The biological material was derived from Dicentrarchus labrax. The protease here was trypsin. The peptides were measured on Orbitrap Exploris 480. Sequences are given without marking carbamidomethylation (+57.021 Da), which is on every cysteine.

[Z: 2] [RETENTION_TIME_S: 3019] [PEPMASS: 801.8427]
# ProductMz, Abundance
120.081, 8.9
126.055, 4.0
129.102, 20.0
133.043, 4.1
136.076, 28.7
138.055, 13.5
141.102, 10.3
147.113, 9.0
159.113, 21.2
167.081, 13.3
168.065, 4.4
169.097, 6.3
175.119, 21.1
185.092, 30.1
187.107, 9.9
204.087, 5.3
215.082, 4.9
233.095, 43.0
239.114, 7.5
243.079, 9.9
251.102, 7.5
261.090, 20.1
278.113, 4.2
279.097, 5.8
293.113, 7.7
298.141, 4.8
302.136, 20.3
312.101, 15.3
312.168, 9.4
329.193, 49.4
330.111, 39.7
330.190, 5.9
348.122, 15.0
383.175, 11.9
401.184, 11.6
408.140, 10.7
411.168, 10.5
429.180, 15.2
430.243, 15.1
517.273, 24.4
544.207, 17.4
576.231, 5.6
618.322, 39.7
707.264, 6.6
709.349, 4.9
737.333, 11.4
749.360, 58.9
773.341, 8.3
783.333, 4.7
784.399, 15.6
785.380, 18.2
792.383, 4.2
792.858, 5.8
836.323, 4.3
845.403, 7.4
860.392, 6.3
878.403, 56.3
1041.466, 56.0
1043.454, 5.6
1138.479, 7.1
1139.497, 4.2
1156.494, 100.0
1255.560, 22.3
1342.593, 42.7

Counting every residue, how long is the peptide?
14 residues in total.

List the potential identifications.
EMSVDYEMTSTPGR (prob. 99%)

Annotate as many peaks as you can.
136.076 Y immonium
159.113 int. SV-CO
169.097 int. SV-H2O
175.119 y1
187.107 int. SV
233.095 a2
243.079 b2-H2O
251.102 int. DY-CO
261.090 b2
279.097 int. DY
293.113 int. YE
302.136 int. SVD
312.168 y3-NH3
329.193 y3
330.111 b3-H2O
348.122 b3
408.140 int. DYE
429.180 b4-H2O
430.243 y4
517.273 y5
544.207 b5-H2O
618.322 y6
707.264 b6-H2O
749.360 y7
860.392 y8-H2O
878.403 y8
1041.466 y9
1138.479 y10-H2O
1156.494 y10
1255.560 y11
1342.593 y12

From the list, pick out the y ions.
y1, y3, y4, y5, y6, y7, y8, y9, y10, y11 and y12.

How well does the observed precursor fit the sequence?
The m/z should be 801.8424 in theory, so the error is +0.4 ppm.

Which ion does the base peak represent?
What appears at m/z 1156.494 is y10, namely the last 10 residues (DYEMTSTPGR), charge 1+.

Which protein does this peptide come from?
Protein AMBP (LOC127370529, A0A8P4GKL5), residues 93 to 106.